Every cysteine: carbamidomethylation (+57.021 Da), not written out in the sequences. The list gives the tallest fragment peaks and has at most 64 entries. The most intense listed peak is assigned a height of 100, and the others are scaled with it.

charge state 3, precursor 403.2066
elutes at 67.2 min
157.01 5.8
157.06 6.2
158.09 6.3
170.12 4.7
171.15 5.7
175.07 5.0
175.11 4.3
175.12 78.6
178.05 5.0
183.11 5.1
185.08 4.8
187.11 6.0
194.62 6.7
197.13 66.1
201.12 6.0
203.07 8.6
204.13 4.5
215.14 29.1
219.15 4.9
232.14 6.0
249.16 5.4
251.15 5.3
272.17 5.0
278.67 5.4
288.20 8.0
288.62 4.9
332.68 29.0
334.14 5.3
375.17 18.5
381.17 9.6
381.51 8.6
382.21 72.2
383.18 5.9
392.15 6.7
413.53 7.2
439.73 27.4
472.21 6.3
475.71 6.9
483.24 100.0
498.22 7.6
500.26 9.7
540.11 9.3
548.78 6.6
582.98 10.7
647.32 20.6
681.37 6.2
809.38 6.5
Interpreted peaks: {"y8++": 483.24, "y1+": 175.12, "y6++": 382.21, "a2+": 215.14, "y5++": 332.68, "y7++": 439.73, "y5-NH3+": 647.32, "y4-NH3+": 500.26, "internal-SD": 203.07, "y3++": 194.62, "y1-NH3+": 158.09, "internal-IS": 201.12, "internal-IS-H2O": 183.11, "internal-SD-CO": 175.07}
Call: EISDVFEGRR
Confidence: 0.99
Elemental formula: C51H82N16O18
Intensity explained: 59%
Bonds covered: 6 of 9
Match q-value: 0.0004
Taxon: Mus musculus
Observed mass: 1206.598 Da
Order taken from the database: E1-I2, F6-E7, G8-R9

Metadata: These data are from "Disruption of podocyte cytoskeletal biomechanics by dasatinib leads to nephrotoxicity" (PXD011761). Biological source: Mus musculus. Conditions of this sample: strain: conditionally immortalized mouse podocyte line; material: differentiated podocytes (cultured cells); treatment: dasatinib; dose: 2 µM; time: 1 h treatment; extract: phosphotyrosine immunoprecipitation, in-gel trypsin digest. Protease for the digest: trypsin. These spectra were measured on Q Exactive.